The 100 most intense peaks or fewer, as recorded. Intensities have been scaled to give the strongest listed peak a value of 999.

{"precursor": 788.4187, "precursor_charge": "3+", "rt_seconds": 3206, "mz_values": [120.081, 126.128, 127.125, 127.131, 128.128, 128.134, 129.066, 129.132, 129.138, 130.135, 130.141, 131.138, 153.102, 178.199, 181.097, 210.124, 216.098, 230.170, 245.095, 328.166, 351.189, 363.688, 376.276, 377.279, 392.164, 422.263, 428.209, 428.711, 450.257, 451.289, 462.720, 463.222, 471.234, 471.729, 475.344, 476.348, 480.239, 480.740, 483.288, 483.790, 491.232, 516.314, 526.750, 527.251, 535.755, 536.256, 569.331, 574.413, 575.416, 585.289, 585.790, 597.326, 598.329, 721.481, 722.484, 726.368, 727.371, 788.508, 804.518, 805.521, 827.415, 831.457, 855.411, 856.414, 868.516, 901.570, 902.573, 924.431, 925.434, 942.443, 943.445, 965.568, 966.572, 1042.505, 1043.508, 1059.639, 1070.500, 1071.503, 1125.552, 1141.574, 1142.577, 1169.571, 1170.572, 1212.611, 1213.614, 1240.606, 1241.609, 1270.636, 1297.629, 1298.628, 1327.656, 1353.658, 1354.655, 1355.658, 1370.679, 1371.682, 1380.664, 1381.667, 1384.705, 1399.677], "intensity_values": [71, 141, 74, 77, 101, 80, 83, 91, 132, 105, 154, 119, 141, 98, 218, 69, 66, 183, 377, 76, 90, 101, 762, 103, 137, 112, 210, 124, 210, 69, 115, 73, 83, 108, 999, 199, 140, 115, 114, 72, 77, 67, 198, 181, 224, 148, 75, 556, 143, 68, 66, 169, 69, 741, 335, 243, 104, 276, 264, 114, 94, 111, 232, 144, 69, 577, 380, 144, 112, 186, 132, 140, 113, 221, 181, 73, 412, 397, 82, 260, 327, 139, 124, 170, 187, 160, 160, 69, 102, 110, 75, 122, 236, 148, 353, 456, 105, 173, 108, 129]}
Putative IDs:
1) RGHVFEESQVAGTPM[+15.9949]FVVK[+229.1629] | confident
Mods: oxidation on M15 and a TMT 6/10/11-plex tag on K19 | Chemical formula: C103[13C]4H168N27[15N]O30S | Theoretical neutral mass: 2362.2306 Da | Precursor mass error: +1.5 ppm | Explained intensity: 82% | Backbone bonds with an ion: 16 of 18 | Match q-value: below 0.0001 | Protein: Elongation factor 2 (Eef2, P58252) | Position in protein: 767-785 | Protein's organism: Mus musculus | Neutral mass: 2362.234 Da | Order not shown by the fragments: R1-H3
Labelled peaks: 376.276 y_1; 475.344 y_2; 574.413 y_3; 721.481 y_4; 868.516 y_5; 965.568 y_6; 483.288 y_6(2+); 351.189 b_3; 450.257 b_4; 597.326 b_5; 726.368 b_6; 363.688 b_6(2+); 855.411 b_7; 428.209 b_7(2+); 942.443 b_8; 471.729 b_8(2+); 1070.500 b_9; 535.755 b_9(2+); 1169.571 b_10; 585.289 b_10(2+); 1240.606 b_11; 1297.629 b_12; 804.518 y_5-CH4SO; 901.570 y_6-CH4SO; 451.289 y_6-CH4SO(2+); 1059.639 y_8-CH4SO; 924.431 b_8-H2O; 462.720 b_8-H2O(2+); 526.750 b_9-H2O(2+); 1380.664 b_13-H2O; 422.263 a_4; 569.331 a_5; 827.415 a_7; 1042.505 a_9; 1141.574 a_10; 1212.611 a_11; 129.066 AG internal; 216.098 SQ internal; 245.095 PM[+15.9949] internal; 392.164 PM[+15.9949]F internal; 491.232 PM[+15.9949]FV internal; 120.081 Imm-F; 230.170 tag ion; 126.128 reporter; 127.125 reporter; 127.131 reporter; 128.128 reporter; 128.134 reporter; 129.132 reporter; 129.138 reporter; 130.135 reporter; 130.141 reporter; 131.138 reporter; 377.279 y_1 isotope; 428.711 b_7(2+) isotope; 463.222 b_8-H2O(2+) isotope; 476.348 y_2 isotope; 483.790 y_6(2+) isotope; 527.251 b_9-H2O(2+) isotope; 536.256 b_9(2+) isotope; 575.416 y_3 isotope; 585.790 b_10(2+) isotope; 598.329 b_5 isotope; 722.484 y_4 isotope; 727.371 b_6 isotope; 805.521 y_5-CH4SO isotope; 856.414 b_7 isotope; 902.573 y_6-CH4SO isotope; 925.434 b_8-H2O isotope; 943.445 b_8 isotope; 966.572 y_6 isotope; 1043.508 a_9 isotope; 1071.503 b_9 isotope; 1142.577 a_10 isotope; 1170.572 b_10 isotope; 1213.614 a_11 isotope; 1241.609 b_11 isotope; 1298.628 b_12 isotope; 1381.667 b_13-H2O isotope

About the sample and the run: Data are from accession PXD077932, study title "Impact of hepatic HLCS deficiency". Species of origin: Mus musculus. Sample conditions: run type: fraction series; material: liver; genotype: Hlcs floxed; time: 24 h fasted; tmt mix: eGFP-injected control and iCre-injected Hlcs liver knockout; fraction: 14. Peptides were produced with trypsin as the protease. Spectra were recorded on Orbitrap Fusion Lumos using HCD fragmentation.